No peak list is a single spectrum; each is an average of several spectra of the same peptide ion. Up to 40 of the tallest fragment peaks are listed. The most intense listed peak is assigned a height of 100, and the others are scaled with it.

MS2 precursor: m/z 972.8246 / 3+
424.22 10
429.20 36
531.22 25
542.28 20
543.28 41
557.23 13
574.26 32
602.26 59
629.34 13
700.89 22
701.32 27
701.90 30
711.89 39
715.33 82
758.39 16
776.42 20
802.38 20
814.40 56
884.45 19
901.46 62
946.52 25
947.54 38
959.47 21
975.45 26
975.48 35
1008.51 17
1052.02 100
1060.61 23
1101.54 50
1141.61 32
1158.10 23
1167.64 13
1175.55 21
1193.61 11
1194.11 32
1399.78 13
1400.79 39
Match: LC[Carbamidomethyl]EQALVSVDPTITTLGTMQEAHVFR (confidence 90%)
PTMs: carbamidomethylation on C2
Molecular formula: C126H206N34O41S2
Intensity explained: 43%
Bonds covered: 8 of 25
Labelled peaks:
629.34,y5
758.39,y6
1175.55,y10
1008.51,y18++
1052.02,y19++
1101.54,y20++
1158.10,y21++
1193.61,y22++
531.22,b4
602.26,b5
715.33,b6
814.40,b7
574.26,a5

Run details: The sample is from Zea mays. The method of fragmentation was CID.